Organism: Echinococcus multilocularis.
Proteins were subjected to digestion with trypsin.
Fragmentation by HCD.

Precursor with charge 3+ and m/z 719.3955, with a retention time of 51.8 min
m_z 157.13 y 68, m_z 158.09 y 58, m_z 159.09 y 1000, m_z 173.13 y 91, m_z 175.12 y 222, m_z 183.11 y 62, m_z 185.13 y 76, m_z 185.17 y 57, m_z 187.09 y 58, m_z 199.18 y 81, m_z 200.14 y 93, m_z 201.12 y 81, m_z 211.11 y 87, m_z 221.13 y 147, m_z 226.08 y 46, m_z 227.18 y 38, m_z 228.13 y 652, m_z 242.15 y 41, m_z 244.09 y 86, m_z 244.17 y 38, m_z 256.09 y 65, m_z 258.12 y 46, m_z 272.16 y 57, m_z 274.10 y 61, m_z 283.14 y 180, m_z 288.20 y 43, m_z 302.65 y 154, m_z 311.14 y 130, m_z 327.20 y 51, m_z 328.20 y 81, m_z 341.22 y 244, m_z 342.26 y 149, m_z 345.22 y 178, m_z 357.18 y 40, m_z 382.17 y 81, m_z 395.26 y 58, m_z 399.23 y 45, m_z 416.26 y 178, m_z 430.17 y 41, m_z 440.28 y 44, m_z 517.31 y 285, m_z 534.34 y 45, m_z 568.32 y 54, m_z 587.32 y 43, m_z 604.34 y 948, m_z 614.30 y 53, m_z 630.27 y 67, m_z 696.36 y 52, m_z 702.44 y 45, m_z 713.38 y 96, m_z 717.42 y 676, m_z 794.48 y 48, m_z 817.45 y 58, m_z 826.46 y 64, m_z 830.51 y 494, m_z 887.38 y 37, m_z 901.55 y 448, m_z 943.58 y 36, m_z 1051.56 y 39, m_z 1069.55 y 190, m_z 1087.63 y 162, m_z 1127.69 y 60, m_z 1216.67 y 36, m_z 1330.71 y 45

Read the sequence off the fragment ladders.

In neutral form, the 3+ precursor at m/z 719.3955 has a mass of 2155.165 Da.

y ions in order from the C-terminus, measured from water plus a proton (19.018):
y1 175.12: +156.10 = R
y2 288.20: +113.08 = L/I
y3 345.22: +57.02 = G
y4 416.26: +71.04 = A
y5 517.31: +101.05 = T
y6 604.34: +87.03 = S
y7 717.42: +113.08 = L/I
y8 830.51: +113.09 = L/I
y9 901.55: +71.04 = A
y10 1087.63: +186.08 = W
y11 1216.67: +129.04 = E
y12 1330.71: +114.04 = N
The whole peptide (MH+) lies 825.46 above the last y ion, matching residues left unassigned

The b ladder begins at 1.007 (a proton) and is read from the N-terminus:
b2 228.13: +227.12 = a gap consistent with A + R, or L/I + N, or Q + V
b3 341.22: +113.09 = L/I
b4 440.28: +99.06 = V
b(n) 713.38: +273.10 = a gap consistent with C(+57.02) + L/I, or S + W
b(n) 826.46: +113.08 = L/I
b(n) 1069.55: +243.09 = a gap consistent with D + Q, or E + N, or G + W

That gives <227.12>LV<273.10>LNEWALLSTAGLR; these steps do not settle the rest. L = Leu or Ile.

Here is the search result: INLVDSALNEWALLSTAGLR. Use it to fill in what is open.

- IN: calculated 227.127, observed 227.12
- DSA: calculated 273.096, observed 273.10
Calculated mass 2155.164 Da; observed 2155.165 Da.

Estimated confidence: 99%
Labelled peaks:
internal AL-CO: 157.13
y1-NH3: 158.09
imm W: 159.09
internal LS-CO: 173.13
y1: 175.12
internal LS-H2O: 183.11
internal AL: 185.13
internal LL-CO: 199.18
a2: 200.14
internal LS: 201.12
b2-NH3: 211.11
internal NE-H2O: 226.08
internal LL: 227.18
b2: 228.13
internal AGL: 242.15
internal NE: 244.09
internal DSA-H2O: 256.09
internal WA: 258.12
internal SAL: 272.16
internal DSA: 274.10
y2: 288.20
internal NLV: 327.20
y3-NH3: 328.20
b3: 341.22
y3: 345.22
internal LNE: 357.18
y4-NH3: 399.23
y4: 416.26
internal NEW: 430.17
b4: 440.28
y5: 517.31
y6: 604.34
b7-NH3: 696.36
b7: 713.38
y7: 717.42
b8: 826.46
y8: 830.51
y9: 901.55
b10: 1069.55
y10: 1087.63
y11: 1216.67
y12: 1330.71